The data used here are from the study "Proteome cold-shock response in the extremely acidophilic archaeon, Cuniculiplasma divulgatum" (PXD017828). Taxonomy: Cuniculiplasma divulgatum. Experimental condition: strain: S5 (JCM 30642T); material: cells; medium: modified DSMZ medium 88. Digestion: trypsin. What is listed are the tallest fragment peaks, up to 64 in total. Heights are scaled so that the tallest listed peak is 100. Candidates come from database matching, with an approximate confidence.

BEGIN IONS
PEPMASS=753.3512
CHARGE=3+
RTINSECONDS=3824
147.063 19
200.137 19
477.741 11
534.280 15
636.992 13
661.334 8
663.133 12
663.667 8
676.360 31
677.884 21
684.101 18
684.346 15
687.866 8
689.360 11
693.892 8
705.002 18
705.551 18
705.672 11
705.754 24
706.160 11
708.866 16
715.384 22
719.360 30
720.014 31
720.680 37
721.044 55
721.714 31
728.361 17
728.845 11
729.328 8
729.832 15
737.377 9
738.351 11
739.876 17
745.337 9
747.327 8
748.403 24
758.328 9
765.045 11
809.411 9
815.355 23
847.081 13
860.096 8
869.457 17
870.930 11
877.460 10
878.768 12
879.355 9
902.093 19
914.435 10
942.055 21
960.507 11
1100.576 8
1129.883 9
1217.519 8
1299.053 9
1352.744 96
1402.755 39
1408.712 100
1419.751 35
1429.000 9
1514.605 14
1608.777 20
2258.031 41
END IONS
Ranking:
1. YPNTEVLNSYYVGEDGFYK: 60%
Observed mass: 2257.032 Da
Fragment assignments:
2258.03  precursor+
815.36  y7+
914.44  y8+
758.33  y6+